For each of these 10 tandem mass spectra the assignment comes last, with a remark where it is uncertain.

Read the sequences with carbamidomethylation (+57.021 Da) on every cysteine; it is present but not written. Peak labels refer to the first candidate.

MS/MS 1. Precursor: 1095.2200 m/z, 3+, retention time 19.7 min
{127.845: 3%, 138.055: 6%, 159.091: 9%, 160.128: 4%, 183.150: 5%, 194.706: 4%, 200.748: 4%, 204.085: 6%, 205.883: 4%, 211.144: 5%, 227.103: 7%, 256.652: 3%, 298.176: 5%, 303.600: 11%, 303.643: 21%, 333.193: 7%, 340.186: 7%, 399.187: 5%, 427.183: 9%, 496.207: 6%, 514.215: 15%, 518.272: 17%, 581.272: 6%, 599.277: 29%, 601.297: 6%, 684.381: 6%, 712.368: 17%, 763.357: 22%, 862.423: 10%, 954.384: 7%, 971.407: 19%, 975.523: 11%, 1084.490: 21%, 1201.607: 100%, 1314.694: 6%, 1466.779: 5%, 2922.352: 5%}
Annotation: 159.091 W immonium, 183.150 int. LP-CO, 211.144 int. LP, 227.103 int. PE, 298.176 int. PLS, 333.193 y2, 340.186 int. IPE, 427.183 b4-NH3, 514.215 b5-NH3, 518.272 y4, 601.297 y10++, 712.368 int. PLSWDI, 763.357 y6, 862.423 y7, 971.407 b9-NH3, 975.523 y8, 1084.490 b10-NH3, 1201.607 y10, 1314.694 y11
Potential peptides: {"QDSLSSQNQLGVLPLSWDIPELVNMGQWK via the M+1 peak": "leaning", "Q[+0.9840]DSLSSQNQLGVLPLSWDIPELVNMGQWK": "doubtful"}
The 1 Da shift has two readings: isotope or deamidation.

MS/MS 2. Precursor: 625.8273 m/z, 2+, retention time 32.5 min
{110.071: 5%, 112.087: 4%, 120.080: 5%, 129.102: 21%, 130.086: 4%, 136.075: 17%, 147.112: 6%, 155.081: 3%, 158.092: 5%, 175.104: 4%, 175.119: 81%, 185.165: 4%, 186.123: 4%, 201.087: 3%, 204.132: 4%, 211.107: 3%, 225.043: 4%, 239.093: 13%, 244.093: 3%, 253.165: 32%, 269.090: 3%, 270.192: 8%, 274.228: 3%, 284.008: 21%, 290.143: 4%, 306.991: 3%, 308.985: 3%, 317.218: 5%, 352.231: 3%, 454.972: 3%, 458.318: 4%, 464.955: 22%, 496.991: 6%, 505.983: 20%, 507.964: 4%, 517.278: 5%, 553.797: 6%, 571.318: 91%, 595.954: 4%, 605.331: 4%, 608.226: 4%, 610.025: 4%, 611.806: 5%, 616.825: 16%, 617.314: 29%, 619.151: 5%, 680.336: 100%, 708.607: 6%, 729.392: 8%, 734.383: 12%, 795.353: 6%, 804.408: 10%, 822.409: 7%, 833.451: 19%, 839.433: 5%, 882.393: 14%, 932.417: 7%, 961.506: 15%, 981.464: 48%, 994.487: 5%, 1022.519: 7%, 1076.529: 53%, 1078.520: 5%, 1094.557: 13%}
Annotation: 112.087 R-NH3 immonium, 136.075 Y immonium, 158.092 y1-NH3, 175.119 y1, 244.093 int. QD, 290.143 y2, 517.278 y4, 571.318 b5, 616.825 p-H2O++, 617.314 p-NH3++, 680.336 y5, 734.383 b6, 795.353 y6, 833.451 b7, 882.393 y7, 961.506 b8, 981.464 y8, 1076.529 b9
Potential peptides: {"[+42.0106]-VKVSDYVQDR": "fairly confident"}

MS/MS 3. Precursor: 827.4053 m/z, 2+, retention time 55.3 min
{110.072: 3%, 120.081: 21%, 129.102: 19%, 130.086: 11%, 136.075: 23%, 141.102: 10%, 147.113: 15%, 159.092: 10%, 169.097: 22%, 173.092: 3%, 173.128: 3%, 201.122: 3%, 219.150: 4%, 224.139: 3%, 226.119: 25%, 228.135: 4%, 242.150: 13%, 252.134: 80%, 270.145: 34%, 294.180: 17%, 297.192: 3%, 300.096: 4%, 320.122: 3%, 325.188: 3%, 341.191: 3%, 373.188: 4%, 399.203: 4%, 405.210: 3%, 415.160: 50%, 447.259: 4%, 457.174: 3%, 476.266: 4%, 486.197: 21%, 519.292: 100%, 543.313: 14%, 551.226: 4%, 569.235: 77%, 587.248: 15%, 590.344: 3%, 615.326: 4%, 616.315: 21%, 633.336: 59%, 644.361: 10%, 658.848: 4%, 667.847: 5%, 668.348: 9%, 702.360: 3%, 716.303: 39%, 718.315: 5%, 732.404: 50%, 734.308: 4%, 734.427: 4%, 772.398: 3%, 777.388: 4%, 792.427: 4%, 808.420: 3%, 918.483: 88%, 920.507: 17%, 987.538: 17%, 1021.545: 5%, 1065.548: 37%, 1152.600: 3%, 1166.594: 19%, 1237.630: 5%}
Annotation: 120.081 F immonium, 129.102 y1-H2O, 130.086 y1-NH3, 136.075 Y immonium, 141.102 int. PA-CO, 147.113 y1, 159.092 W immonium, 169.097 int. PA, 173.092 int. AT, 226.119 int. PQ, 252.134 int. PAT-H2O, 270.145 int. PAT, 294.180 y2, 320.122 b2, 373.188 int. PQF, 405.210 y3-NH3, 519.292 y4, 616.315 y5-NH3, 633.336 y5, 658.848 y11-H2O++, 667.847 y11++, 702.360 int. PATFWV, 718.315 b6-H2O, 732.404 y6, 918.483 y7, 1065.548 y8, 1166.594 y9, 1237.630 y10
Potential peptides: {"[+42.0106]-NYPATFWVNPQFK": "confident"}

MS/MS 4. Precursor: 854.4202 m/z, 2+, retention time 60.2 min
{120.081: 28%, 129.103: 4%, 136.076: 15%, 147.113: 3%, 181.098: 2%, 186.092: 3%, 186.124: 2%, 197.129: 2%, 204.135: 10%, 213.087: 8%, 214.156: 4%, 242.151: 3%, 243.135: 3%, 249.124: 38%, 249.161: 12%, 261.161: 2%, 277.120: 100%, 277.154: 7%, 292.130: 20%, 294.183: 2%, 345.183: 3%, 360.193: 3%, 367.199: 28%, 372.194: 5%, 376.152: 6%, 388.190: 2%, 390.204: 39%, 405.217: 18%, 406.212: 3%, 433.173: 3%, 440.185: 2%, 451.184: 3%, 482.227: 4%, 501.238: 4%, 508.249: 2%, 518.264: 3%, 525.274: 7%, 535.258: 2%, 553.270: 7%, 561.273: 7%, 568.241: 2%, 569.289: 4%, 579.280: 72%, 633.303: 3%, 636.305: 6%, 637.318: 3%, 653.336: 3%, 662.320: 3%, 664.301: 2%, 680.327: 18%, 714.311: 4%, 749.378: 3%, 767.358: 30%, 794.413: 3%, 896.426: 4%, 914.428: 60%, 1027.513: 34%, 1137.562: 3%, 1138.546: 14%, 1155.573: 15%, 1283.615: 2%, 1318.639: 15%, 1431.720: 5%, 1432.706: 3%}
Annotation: 120.081 F immonium, 129.103 y1-H2O, 136.076 Y immonium, 147.113 y1, 186.124 y2-H2O, 204.135 y2, 213.087 int. PD, 214.156 int. QI-CO, 242.151 int. QI, 243.135 int. EL, 249.124 a2, 249.161 int. LY-CO, 261.161 int. IF, 277.120 b2, 277.154 int. LY, 292.130 int. YQ, 367.199 y3, 372.194 b3-H2O, 376.152 int. PDY, 390.204 b3, 405.217 int. LYQ, 433.173 int. PDYG, 482.227 y4, 525.274 a4, 535.258 b4-H2O, 553.270 b4, 561.273 y5-H2O, 569.289 y10-H2O++, 579.280 y5, 662.320 y6-H2O, 664.301 b5-NH3, 680.327 y6, 767.358 y7, 794.413 b6, 896.426 y8-H2O, 914.428 y8, 1027.513 y9, 1137.562 y10-H2O, 1138.546 y10-NH3, 1155.573 y10, 1318.639 y11, 1431.720 y12
Potential peptides: {"FELYQIFSTPDYGK": "confident"}

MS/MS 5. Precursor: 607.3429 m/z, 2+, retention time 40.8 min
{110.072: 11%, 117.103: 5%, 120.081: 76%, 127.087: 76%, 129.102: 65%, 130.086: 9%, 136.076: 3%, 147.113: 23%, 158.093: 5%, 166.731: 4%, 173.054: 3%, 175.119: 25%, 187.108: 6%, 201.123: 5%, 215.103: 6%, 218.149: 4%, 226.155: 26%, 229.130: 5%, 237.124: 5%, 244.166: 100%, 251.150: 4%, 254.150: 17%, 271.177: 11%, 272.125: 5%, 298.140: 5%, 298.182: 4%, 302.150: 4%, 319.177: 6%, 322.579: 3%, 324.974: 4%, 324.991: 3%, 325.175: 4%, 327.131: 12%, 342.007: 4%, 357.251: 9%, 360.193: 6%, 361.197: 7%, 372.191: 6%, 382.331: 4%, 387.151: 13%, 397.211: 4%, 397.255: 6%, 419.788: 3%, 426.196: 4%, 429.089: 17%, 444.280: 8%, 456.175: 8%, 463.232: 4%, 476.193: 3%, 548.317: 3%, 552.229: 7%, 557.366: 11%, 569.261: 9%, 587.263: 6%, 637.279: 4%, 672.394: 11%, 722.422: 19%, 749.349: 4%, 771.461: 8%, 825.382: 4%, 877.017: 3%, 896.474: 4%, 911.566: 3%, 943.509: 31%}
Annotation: 129.102 y1-H2O, 130.086 y1-NH3, 147.113 y1, 226.155 y2-H2O, 244.166 y2, 254.150 b2-NH3, 271.177 b2, 272.125 int. GDV, 357.251 y3, 387.151 int. GDVD, 426.196 b4-NH3, 444.280 y4, 557.366 y5, 672.394 y6, 771.461 y7, 943.509 y9
Potential peptides: {"[+43.0058]-VKGDVDISLPK": "confident"}

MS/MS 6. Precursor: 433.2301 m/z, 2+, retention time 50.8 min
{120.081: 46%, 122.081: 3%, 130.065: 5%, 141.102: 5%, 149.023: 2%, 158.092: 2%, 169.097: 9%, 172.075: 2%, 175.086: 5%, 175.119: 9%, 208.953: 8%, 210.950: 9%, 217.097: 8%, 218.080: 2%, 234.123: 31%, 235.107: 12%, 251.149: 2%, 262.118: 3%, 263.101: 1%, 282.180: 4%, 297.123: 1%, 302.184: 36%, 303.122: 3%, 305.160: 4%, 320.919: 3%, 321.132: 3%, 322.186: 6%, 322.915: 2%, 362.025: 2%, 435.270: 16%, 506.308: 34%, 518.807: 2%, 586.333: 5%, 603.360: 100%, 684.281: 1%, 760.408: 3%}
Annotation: 120.081 F immonium, 141.102 int. PA-CO, 158.092 y1-NH3, 169.097 int. PA, 175.119 y1, 235.107 a2, 263.101 b2, 282.180 int. PAI, 302.184 y5++, 305.160 y2-NH3, 322.186 y2, 435.270 y3, 506.308 y4, 586.333 y5-NH3, 603.360 y5
Potential peptides: {"N[+0.9840]FPAIFR": "confident"}

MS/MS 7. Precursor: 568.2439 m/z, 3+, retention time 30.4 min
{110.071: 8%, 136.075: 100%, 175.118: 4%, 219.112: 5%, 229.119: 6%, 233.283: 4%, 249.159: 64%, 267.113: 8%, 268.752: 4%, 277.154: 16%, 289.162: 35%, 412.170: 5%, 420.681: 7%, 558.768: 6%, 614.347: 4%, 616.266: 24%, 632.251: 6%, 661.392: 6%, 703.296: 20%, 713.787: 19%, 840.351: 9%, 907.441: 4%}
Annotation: 110.071 H immonium, 136.075 Y immonium, 175.118 y1, 249.159 a2, 277.154 b2, 289.162 y2, 412.170 y7-NH3++, 420.681 y7++, 616.266 y5, 632.251 y10++, 703.296 y6, 713.787 y11++, 840.351 y7
Potential peptides: {"YLYMEYHSPDDNR": "confident"}

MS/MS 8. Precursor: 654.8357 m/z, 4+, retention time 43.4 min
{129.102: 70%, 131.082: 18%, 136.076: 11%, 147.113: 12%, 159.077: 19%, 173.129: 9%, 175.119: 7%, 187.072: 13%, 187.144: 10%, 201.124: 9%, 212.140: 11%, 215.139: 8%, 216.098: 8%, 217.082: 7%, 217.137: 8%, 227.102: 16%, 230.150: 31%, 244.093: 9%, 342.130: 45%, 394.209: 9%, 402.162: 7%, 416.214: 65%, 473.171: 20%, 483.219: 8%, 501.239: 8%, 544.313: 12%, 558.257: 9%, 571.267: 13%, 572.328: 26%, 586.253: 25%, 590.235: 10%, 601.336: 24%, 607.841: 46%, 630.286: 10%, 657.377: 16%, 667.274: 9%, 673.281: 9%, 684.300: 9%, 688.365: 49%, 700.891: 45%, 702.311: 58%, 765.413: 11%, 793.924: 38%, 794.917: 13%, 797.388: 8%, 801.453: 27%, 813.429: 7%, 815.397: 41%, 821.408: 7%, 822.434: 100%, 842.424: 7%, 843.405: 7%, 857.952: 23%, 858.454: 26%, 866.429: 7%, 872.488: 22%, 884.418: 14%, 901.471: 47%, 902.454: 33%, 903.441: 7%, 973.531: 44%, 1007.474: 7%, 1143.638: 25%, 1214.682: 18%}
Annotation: 129.102 y1-H2O, 131.082 int. SA-CO, 147.113 y1, 159.077 int. SA, 173.129 int. IS-CO, 187.072 int. GE, 187.144 int. IT-CO, 201.124 int. IS, 212.140 b2-H2O, 215.139 int. IT, 216.098 int. SAG, 217.082 int. ES, 227.102 int. PQ[+0.9840], 230.150 b2, 244.093 int. GGE, 342.130 int. PQ[+0.9840]D, 416.214 y4, 473.171 int. PQ[+0.9840]DM, 544.313 y5, 571.267 b5, 572.328 y12++, 586.253 int. PQ[+0.9840]DMI, 601.336 y6, 607.841 y13++, 657.377 y14++, 684.300 b6-H2O, 688.365 y7, 700.891 y15++, 702.311 b6, 765.413 y16++, 793.924 y17++, 797.388 b7-H2O, 801.453 y8, 813.429 y18-H2O++, 815.397 b7, 822.434 y18++, 857.952 y19++, 858.454 y19++ isotope, 872.488 y9, 884.418 b8-H2O, 901.471 y20++, 973.531 y10, 1143.638 y12, 1214.682 y13
Potential peptides: {"TKPQ[+0.9840]DMISAGGESVAGITAISGKPGDK": "confident"}

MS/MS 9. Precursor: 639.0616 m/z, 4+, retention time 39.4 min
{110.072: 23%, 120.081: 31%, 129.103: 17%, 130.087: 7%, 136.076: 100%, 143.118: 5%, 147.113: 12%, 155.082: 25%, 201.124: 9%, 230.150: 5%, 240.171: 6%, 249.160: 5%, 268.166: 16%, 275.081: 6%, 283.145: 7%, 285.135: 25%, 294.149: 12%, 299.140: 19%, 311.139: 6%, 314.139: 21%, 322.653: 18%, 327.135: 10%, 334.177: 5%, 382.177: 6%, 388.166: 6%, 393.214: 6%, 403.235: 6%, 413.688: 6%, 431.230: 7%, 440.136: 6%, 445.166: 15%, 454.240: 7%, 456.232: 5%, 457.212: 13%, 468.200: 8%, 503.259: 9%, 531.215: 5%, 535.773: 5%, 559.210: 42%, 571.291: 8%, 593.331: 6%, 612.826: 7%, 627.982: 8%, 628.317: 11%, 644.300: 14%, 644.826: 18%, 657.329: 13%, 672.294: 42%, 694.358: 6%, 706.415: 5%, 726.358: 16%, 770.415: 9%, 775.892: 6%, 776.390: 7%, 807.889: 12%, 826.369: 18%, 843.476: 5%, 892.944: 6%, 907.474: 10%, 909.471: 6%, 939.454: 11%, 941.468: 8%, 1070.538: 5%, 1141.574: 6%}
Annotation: 110.072 H immonium, 120.081 F immonium, 129.103 y1-H2O, 130.087 y1-NH3, 136.076 Y immonium, 147.113 y1, 155.082 int. PG, 201.124 int. TV, 230.150 y2-CH4SO, 268.166 int. IPG, 275.081 int. CN, 283.145 int. YF-CO, 285.135 b2, 294.149 y2, 299.140 int. YY-CO, 311.139 int. YF, 327.135 int. YY, 334.177 int. GLY, 382.177 int. YFA, 388.166 int. CNI, 393.214 y3-CH4SO, 413.688 b7++, 431.230 int. PGLY, 445.166 b3, 454.240 y7++, 457.212 y3, 531.215 a4, 535.773 y8++, 559.210 b4, 571.291 y9++, 593.331 y5-CH4SO, 612.826 y10-CH4SO++, 627.982 y15+++, 628.317 y15+++ isotope, 644.300 a5, 644.826 y10++, 657.329 y5, 672.294 b5, 694.358 y11-CH4SO++, 706.415 y6-CH4SO, 726.358 y11++, 770.415 y6, 775.892 y12-CH4SO++, 776.390 y12-CH4SO++ isotope, 807.889 y12++, 826.369 b7, 843.476 y7-CH4SO, 892.944 y14++, 907.474 y7, 909.471 y15-CH4SO++, 939.454 b8, 941.468 y15++, 1070.538 y8, 1141.574 y9
Potential peptides: {"FHCNIPGLYYFAYHITVYM[+15.9949]K": "confident"}

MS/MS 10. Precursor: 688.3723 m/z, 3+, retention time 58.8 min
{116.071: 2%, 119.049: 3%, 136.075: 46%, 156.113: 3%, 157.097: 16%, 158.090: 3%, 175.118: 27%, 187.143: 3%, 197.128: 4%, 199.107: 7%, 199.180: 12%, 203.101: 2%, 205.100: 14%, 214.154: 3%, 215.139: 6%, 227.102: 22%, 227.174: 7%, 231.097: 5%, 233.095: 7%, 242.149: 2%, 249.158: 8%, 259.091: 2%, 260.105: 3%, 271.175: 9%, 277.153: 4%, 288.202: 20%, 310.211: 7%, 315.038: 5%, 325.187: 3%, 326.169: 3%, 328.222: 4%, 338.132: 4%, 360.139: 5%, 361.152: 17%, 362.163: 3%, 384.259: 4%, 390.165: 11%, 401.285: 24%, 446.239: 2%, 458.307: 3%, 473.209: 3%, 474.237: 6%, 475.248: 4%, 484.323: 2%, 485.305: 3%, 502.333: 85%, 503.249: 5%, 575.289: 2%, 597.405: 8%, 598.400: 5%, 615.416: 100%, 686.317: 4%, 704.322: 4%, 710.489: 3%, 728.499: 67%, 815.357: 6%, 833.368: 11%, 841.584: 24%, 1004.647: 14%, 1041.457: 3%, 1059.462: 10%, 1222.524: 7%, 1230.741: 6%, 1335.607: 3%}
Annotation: 136.075 Y immonium, 158.090 y1-NH3, 175.118 y1, 187.143 int. IT-CO, 197.128 int. IT-H2O, 199.107 int. EP-CO, 199.180 int. LI-CO, 203.101 int. TE-CO, 205.100 a2, 214.154 int. QI-CO, 215.139 int. IT, 227.102 int. EP, 227.174 int. LI, 231.097 int. TE, 233.095 b2, 242.149 int. QI, 249.158 int. YL-CO, 259.091 int. EE, 260.105 int. MQ, 271.175 y2-NH3, 277.153 int. YL, 288.202 y2, 310.211 int. ILT-H2O, 328.222 int. ILT, 360.139 int. TEE, 361.152 b3, 384.259 y3-NH3, 390.165 int. PEY, 401.285 y3, 446.239 a4, 474.237 b4, 484.323 y4-H2O, 485.305 y4-NH3, 502.333 y4, 503.249 int. PEYL, 575.289 b5, 597.405 y5-H2O, 615.416 y5, 686.317 b6-H2O, 704.322 b6, 710.489 y6-H2O, 728.499 y6, 815.357 b7-H2O, 833.368 b7, 841.584 y7, 1004.647 y8, 1041.457 b9-H2O, 1059.462 b9, 1222.524 b10, 1230.741 y10, 1335.607 b11
Potential peptides: {"TMQITEEPEYLILTLLR": "confident"}

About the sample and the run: Sample origin: Homo sapiens. The proteins had been digested by trypsin. Frag. method: HCD.